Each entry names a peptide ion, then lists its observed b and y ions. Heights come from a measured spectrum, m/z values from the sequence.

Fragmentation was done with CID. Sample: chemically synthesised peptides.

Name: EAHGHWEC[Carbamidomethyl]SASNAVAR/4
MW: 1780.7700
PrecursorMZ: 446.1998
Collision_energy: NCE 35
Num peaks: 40
173.116 48 y3++
175.119 25 y1
201.087 13 b2
208.634 30 y4++
240.107 8 b6+++
246.156 567 y2
265.656 102 y5++
266.617 12 b5++
309.172 96 y6++
336.464 4 b8+++
338.146 6 b3
345.224 664 y3
359.656 31 b6++
365.475 10 b9+++
388.206 19 y8++
389.154 56 b10+++
416.262 195 y4
418.165 144 b11+++
424.178 57 b7++
456.179 68 b12+++
463.211 1 y12+++
468.222 56 y9++
479.858 999 b13+++
504.193 34 b8++
512.881 253 b14+++
530.305 100 y5
532.226 19 b5
532.743 19 y10++
536.560 19 b15+++
547.709 74 b9++
583.228 311 b10++
617.337 128 y6
625.783 18 y11++
626.744 216 b11++
683.765 491 b12++
688.374 2 y7
694.312 5 y12++
718.306 30 b6
719.284 358 b13++
804.336 3 b15++

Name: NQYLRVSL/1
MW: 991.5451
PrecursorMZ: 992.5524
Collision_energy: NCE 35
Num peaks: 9
406.172 793 b3
474.303 87 y4
519.256 175 b4
587.388 83 y5
675.357 999 b5
750.451 179 y6
774.426 283 b6
861.458 633 b7
878.509 154 y7

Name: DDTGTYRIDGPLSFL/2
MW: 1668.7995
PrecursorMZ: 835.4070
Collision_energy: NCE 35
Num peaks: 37
279.170 137 y2
332.109 13 b3
366.202 85 y3
389.130 8 b4
405.175 5 b7++
479.286 6 y4
490.178 29 b5
509.290 3 y9++
519.230 3 b9++
547.741 9 b10++
576.339 204 y5
596.267 17 b11++
633.361 401 y6
641.346 8 y11++
652.810 169 b12++
653.241 169 b6
669.856 56 y12++
696.326 496 b13++
720.380 191 y13++
748.388 241 y7
769.860 999 b14++
777.894 42 y14++
809.342 201 b7
861.472 136 y8
922.427 471 b8
1017.573 144 y9
1037.453 655 b9
1094.475 297 b10
1180.636 121 y10
1191.528 18 b11
1281.684 25 y11
1304.612 545 b12
1338.705 34 y12
1391.644 355 b13
1439.753 6 y13
1538.712 10 b14
1554.780 2 y14

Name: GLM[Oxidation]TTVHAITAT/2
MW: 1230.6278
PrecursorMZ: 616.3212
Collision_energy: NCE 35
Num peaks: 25
191.103 15 y2
292.150 59 y3
307.169 3 y6++
318.148 20 b3
405.234 12 y4
407.227 3 y8++
414.208 13 b8++
419.196 21 b4
476.271 19 y5
520.244 69 b5
521.273 198 b10++
531.268 81 y10++
556.792 999 b11++
587.810 604 y11++
619.312 3 b6
712.399 36 y7
756.371 17 b7
813.446 31 y8
827.408 22 b8
914.494 24 y9
940.492 273 b9
1041.540 102 b10
1061.530 33 y10
1112.577 36 b11
1174.614 2 y11

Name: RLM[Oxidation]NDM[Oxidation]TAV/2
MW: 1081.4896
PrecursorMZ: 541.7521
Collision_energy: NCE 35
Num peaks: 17
189.123 27 y2
266.139 1 b4++
270.192 1 b2
290.171 17 y3
397.170 14 b6++
417.228 21 b3
437.206 13 y4
447.694 102 b7++
483.213 999 b8++
531.271 9 b4
552.233 2 y5
646.298 5 b5
666.276 13 y6
793.333 42 b6
813.312 10 y7
894.381 90 b7
965.418 54 b8

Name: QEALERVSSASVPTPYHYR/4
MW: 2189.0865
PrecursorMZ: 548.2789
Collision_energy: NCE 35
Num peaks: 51
159.085 20 y3+++
175.119 14 y1
213.440 24 y4+++
238.124 21 y3++
258.108 62 b2
279.473 9 y6+++
311.824 134 y7+++
319.656 8 y4++
329.146 27 b3
338.182 50 y2
364.190 56 b6++
368.182 862 y5++
397.537 125 y10+++
418.706 72 y6++
426.547 95 y11+++
442.230 42 b4
455.558 72 y12+++
457.241 83 b8++
467.233 999 y7++
475.241 161 y3
516.767 228 y8++
536.275 67 b10++
560.283 193 y9++
571.272 488 b5
579.791 51 b11++
583.629 719 y15+++
595.801 228 y10++
618.311 26 b17+++
621.323 532 y16+++
629.325 37 b12++
638.305 72 y4
639.317 600 y11++
645.002 521 y17+++
672.666 28 b18+++
682.833 162 y12++
727.373 64 b6
728.376 54 b14++
732.367 52 y13++
735.357 714 y5
810.418 71 y14++
826.442 5 b7
836.405 71 y6
858.434 2 b16++
913.474 14 b8
931.481 6 y16++
933.458 222 y7
1000.506 29 b9
1071.543 3 b10
1190.595 4 y10
1257.643 11 b12
1277.627 4 y11

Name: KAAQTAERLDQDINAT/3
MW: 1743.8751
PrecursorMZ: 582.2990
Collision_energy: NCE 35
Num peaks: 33
191.103 12 y2
200.121 2 b4++
200.139 2 b2
271.176 6 b3
286.164 3 b6++
305.146 22 y3
399.235 2 b4
418.230 5 y4
428.735 11 b8++
485.277 29 b9++
500.283 3 b5
523.267 6 y9++
533.257 17 y5
542.791 999 b10++
606.820 42 b11++
623.307 1 y11++
661.315 5 y6
664.334 135 b12++
700.362 6 b7
720.876 315 b13++
737.860 1 y13++
773.379 1 y14++
776.342 3 y7
777.897 347 b14++
808.897 4 y15++
813.416 546 b15++
856.464 3 b8
889.426 1 y8
969.548 1 b9
1045.527 1 y9
1084.575 6 b10
1212.633 1 b11
1327.660 1 b12

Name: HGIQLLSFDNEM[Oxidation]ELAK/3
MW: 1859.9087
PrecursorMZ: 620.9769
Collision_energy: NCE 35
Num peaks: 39
218.150 150 y2
275.161 69 b5++
304.160 27 y5++
308.172 20 b3
331.703 254 b6++
368.681 9 y6++
375.219 384 b7++
425.702 224 y7++
436.230 150 b4
448.753 26 b8++
460.277 142 y4
483.216 183 y8++
506.267 98 b9++
549.314 729 b5
556.750 577 y9++
563.288 115 b10++
600.266 475 y10++
607.312 270 y5
627.809 25 b11++
656.808 80 y11++
662.398 794 b6
701.327 78 b12++
713.350 47 y12++
736.355 192 y6
749.430 469 b7
765.848 193 b13++
777.379 14 y13++
822.390 548 b14++
850.398 621 y7
857.909 999 b15++
862.432 5 y15++
896.499 121 b8
965.424 449 y8
1011.526 70 b9
1112.493 92 y9
1125.569 23 b10
1199.525 171 y10
1254.611 4 b11
1312.609 6 y11

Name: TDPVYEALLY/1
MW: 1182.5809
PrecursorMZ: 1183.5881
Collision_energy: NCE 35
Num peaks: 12
408.249 1 y3
413.203 1 b4
479.286 1 y4
576.266 5 b5
608.329 5 y5
705.309 28 b6
771.392 11 y6
776.346 82 b7
870.461 2 y7
889.430 482 b8
967.513 32 y8
1002.514 999 b9

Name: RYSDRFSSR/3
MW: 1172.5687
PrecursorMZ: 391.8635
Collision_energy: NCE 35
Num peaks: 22
175.095 53 y3++
175.119 53 y1
248.629 16 y4++
262.151 34 y2
320.172 32 b2
326.680 999 y5++
339.670 156 b5++
349.183 144 y3
384.193 6 y6++
407.204 29 b3
413.204 11 b6++
427.709 55 y7++
456.720 45 b7++
496.251 181 y4
500.236 140 b8++
509.241 227 y8++
522.231 372 b4
652.353 2 y5
678.332 1 b5
825.400 1 b6
854.411 2 y7
912.432 2 b7

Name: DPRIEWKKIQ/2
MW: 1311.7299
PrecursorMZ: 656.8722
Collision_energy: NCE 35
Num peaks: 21
213.087 10 b2
260.160 297 y2
369.188 13 b3
388.255 33 y3
399.201 23 b6++
416.240 17 y6++
463.248 14 b7++
482.272 65 b4
516.350 65 y4
527.296 249 b8++
583.838 673 b9++
599.359 251 y9++
611.315 836 b5
702.430 679 y5
797.394 60 b6
831.472 17 y6
925.489 19 b7
944.556 4 y7
1053.584 389 b8
1100.657 6 y8
1166.668 999 b9

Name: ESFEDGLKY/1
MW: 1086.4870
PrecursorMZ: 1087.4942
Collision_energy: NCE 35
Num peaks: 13
310.176 105 y2
364.150 26 b3
423.260 36 y3
480.282 999 y4
493.193 37 b4
595.309 439 y5
608.220 94 b5
665.241 161 b6
724.351 236 y6
778.325 919 b7
871.420 287 y7
906.420 283 b8
958.452 409 y8

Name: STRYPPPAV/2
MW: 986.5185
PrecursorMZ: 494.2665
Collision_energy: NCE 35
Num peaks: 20
189.087 4 b2
189.123 4 y2
286.176 33 y3
303.156 10 b5++
345.188 26 b3
351.682 122 b6++
383.229 127 y4
400.208 376 b7++
400.227 376 y7++
435.727 999 b8++
450.751 7 y8++
480.282 127 y5
508.251 115 b4
605.304 117 b5
643.345 20 y6
702.357 50 b6
799.410 23 b7
799.446 23 y7
870.447 87 b8
900.494 1 y8

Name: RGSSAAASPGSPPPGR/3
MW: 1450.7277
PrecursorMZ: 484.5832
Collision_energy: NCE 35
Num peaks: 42
165.100 1 y3++
175.119 5 y1
213.627 17 y4++
214.130 7 b2
230.119 3 b5++
232.140 2 y2
262.153 212 y5++
265.638 6 b6++
301.156 36 b7++
301.162 36 b3
305.669 39 y6++
329.193 37 y3
334.180 3 y7++
344.672 206 b8++
382.706 999 y8++
388.194 6 b4
393.199 26 b9++
421.709 77 b10++
426.222 195 y9++
426.246 195 y4
459.231 9 b5
461.741 13 y10++
465.225 448 b11++
497.259 1 y11++
513.752 60 b12++
523.299 457 y5
530.268 44 b6
532.778 5 y12++
562.278 17 b13++
576.294 4 y13++
601.305 158 b7
610.331 55 y6
619.810 16 y14++
639.315 7 b15++
648.321 2 y15++
667.352 92 y7
688.337 746 b8
764.405 114 y8
785.390 1 b9
842.411 25 b10
851.437 5 y9
929.444 74 b11